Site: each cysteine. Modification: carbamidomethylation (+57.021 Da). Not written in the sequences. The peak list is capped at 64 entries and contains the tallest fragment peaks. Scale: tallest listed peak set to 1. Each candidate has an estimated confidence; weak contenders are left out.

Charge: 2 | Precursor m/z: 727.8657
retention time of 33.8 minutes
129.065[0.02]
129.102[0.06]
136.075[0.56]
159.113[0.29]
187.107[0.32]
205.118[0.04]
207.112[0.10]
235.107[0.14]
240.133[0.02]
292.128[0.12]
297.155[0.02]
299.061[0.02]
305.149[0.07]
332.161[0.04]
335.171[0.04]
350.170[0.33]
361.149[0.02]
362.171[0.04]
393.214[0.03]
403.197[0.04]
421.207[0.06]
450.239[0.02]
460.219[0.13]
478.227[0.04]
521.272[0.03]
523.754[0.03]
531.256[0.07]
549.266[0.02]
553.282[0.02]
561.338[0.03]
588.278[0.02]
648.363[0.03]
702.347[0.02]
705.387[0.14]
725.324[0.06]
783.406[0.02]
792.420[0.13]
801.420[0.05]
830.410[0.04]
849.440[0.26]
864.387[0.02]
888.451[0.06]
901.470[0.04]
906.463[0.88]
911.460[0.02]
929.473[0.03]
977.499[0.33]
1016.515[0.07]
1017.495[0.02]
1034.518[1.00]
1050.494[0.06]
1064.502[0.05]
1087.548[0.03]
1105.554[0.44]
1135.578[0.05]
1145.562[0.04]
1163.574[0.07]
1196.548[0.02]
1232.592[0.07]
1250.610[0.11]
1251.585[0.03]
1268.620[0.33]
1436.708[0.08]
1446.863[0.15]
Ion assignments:
y(2) +VS: 205.118
y(5) +RIS: 561.338
y(6) +S: 648.363
y(7) +G: 705.387
y(8) +S: 792.420
y(9) +G: 849.440
y(10) +G: 906.463
y(11) +A: 977.499
y(12) +G: 1034.518
y(13) +A: 1105.554
y(13)++: 553.282
y(14) +Y: 1268.620
b(2) +SV: 187.107
b(3) +Y: 350.170
b(4) +A: 421.207
b(5) +G: 478.227
b(6) +A: 549.266
b(12): 1050.494
b(13) +I: 1163.574
b(14) +S: 1250.610
y(10)-H2O: 888.451
y(12)-H2O: 1016.515
y(12)-NH3: 1017.495
y(13)-H2O: 1087.548
y(14)-NH3: 1251.585
b(3)-H2O: 332.161
b(4)-H2O: 403.197
b(5)-H2O: 460.219
b(6)-H2O: 531.256
b(7)-H2O: 588.278
b(13)-H2O: 1145.562
b(14)-H2O: 1232.592
a(2): 159.113
a(4): 393.214
a(6): 521.272
a(13): 1135.578
internal AG: 129.065
internal YA-CO: 207.112
internal YA: 235.107
internal YAG: 292.128
immonium Y: 136.075
Plausible peptides:
- SVYAGAGGSGSRISVS	99%
Modified residues: none
Molecular formula: C60H99N19O23
Calculated monoisotopic mass: 1453.7161 Da
Intensity explained: 87%
Bonds covered: 13 of 15
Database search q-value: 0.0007
Order not fixed by the main ion series: S1-V2, V15-S16

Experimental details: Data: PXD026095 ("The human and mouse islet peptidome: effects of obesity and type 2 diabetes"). Organisms in this study: Homo sapiens and Mus musculus. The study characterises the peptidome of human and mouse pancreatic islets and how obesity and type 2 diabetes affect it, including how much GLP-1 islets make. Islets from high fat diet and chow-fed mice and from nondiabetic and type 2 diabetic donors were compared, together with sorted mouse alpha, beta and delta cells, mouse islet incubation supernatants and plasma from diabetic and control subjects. Proteolytic digestion was not part of the sample preparation. The peptides were measured on Q Exactive.